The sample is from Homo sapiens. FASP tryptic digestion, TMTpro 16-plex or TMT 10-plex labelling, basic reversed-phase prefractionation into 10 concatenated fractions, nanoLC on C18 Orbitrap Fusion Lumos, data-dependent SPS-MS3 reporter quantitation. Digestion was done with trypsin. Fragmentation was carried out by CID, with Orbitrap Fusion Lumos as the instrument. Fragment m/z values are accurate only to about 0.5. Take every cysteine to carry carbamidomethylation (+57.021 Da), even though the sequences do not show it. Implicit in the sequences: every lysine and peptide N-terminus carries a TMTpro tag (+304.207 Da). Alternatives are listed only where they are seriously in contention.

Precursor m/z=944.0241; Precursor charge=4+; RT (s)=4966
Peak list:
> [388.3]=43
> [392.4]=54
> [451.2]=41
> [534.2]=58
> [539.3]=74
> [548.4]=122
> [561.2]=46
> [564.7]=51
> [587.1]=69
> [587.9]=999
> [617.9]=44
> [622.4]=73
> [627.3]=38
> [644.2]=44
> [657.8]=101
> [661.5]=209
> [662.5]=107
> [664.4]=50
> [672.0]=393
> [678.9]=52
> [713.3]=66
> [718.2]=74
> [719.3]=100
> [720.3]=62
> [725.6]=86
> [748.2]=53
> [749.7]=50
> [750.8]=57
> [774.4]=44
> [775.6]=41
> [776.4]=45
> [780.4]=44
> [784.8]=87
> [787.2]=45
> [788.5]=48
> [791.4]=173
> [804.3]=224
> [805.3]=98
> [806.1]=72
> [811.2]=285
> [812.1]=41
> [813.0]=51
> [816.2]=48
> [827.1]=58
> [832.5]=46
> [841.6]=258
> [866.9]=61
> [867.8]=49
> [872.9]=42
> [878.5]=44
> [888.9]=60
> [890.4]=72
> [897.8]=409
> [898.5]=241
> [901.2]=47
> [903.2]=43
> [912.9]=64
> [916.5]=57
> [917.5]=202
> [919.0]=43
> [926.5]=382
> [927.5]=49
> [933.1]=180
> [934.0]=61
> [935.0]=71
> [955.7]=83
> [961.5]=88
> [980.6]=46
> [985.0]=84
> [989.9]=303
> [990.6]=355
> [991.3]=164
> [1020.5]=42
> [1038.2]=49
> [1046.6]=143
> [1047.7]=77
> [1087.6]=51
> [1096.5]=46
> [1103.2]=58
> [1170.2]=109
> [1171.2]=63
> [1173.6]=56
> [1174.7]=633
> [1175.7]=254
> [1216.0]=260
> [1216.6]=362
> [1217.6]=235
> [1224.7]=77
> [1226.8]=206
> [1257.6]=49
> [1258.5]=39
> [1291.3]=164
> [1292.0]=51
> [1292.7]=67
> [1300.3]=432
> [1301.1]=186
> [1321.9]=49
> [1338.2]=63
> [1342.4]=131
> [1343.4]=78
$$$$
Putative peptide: THTCP[Oxidation]PCPAPELLGGPSVFLFPPKPK (long shot, 35%); else THTCPPCP[Oxidation]APELLGGPSVFLFPPKPK (long shot, 20%); else THTCPP[Oxidation]CPAPELLGGPSVFLFPPKPK (long shot, 15%)
The peaks do not settle the modification site.
Interpreted peaks (best match):
- 587.9: b7++ or y5++
- 1174.7: y5
- 1300.3: b21++ or y19++
- 897.8: b13++
- 672.0: b9++
- 926.5: b14++
- 1216.6: y17++
- 989.9: y13++
- 811.2: y17+++
- 841.6: b12++
- 1175.7: y5 isotope
- 804.3: b4
- 661.5: y6++
- 1226.8: b20++
- 917.5: b5
- 933.1: y11++
- 791.4: y8++
- 1291.3: b21-H2O++ or y19-H2O++
- 1046.6: y14++
- 1342.4: b9
- 548.4: y2
- 1170.2: b19++
- 805.3: b4 isotope
- 961.5: y12++
- 784.8: b11++
- 1343.4: b9 isotope
- 1103.2: y15++
- 1321.9: y6
- 980.6: y3
- 644.2: b3
- 451.2: y1